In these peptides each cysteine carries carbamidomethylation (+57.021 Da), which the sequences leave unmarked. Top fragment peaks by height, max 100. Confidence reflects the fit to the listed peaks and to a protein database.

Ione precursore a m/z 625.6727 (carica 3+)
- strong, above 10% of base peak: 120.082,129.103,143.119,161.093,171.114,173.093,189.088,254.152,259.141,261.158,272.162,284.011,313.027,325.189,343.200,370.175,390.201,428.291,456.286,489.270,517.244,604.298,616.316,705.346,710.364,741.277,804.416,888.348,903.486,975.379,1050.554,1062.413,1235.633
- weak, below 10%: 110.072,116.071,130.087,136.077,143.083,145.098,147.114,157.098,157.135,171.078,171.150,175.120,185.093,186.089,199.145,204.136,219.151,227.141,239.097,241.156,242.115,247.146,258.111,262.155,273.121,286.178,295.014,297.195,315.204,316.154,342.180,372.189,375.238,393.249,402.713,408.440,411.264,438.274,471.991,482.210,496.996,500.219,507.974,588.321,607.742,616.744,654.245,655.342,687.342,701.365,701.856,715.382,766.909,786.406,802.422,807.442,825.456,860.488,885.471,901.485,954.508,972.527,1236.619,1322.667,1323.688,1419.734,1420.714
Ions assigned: 147.114 [y1] | 204.136 [y2] | 261.158 [y3] | 390.201 [y4] | 489.270 [y5] | 604.298 [y6] | 705.346 [y7] | 804.416 [y8] | 402.713 [y8(2+)] | 903.486 [y9] | 1050.554 [y10] | 1235.633 [y12] | 1322.667 [y13] | 1419.734 [y14] | 710.364 [y14(2+)] | 766.909 [y15(2+)] | 802.422 [y16(2+)] | 171.114 [b2] | 272.162 [b3] | 343.200 [b4] | 456.286 [b5] | 825.456 [b9] | 972.527 [b10] | 129.103 [y1-H2O] | 130.087 [y1-NH3] | 372.189 [y4-H2O] | 687.342 [y7-H2O] | 786.406 [y8-H2O] | 885.471 [y9-H2O] | 701.365 [y14-H2O(2+)] | 701.856 [y14-NH3(2+)] | 254.152 [b3-H2O] | 325.189 [b4-H2O] | 438.274 [b5-H2O] | 807.442 [b9-H2O] | 954.508 [b10-H2O] | 143.119 [a2] | 315.204 [a4] | 428.291 [a5] | 145.098 [internal TA-CO] | 157.098 [internal PS-CO] | 171.150 [internal VV-CO] | 173.093 [internal TA] | 185.093 [internal PS] | 186.089 [internal GQ] | 199.145 [internal VV] | 219.151 [internal FV-CO] | 242.115 [internal PSG] | 247.146 [internal FV] | 273.121 [internal SGQ] | 286.178 [internal ITA] | 316.154 [internal VTD] | 370.175 [internal PSGQ] | 517.244 [internal PSGQF] | 616.316 [internal PSGQFV] | 120.082 [F immonium]
Top candidate: GITALPSGQFVVTDVEGGK 99%
Modified residues: none
Calculated mass: 1873.9785 Da
Share of listed intensity explained: 73%
Protein: E3 ubiquitin-protein ligase TRIM32 (TRIM32, Q13049)
Position in protein: 474-492
Observed mass: 1873.996 Da
Stretches of unproven order: G1-I2, G8-Q9

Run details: The sample is from Homo sapiens. Acquired with HCD fragmentation.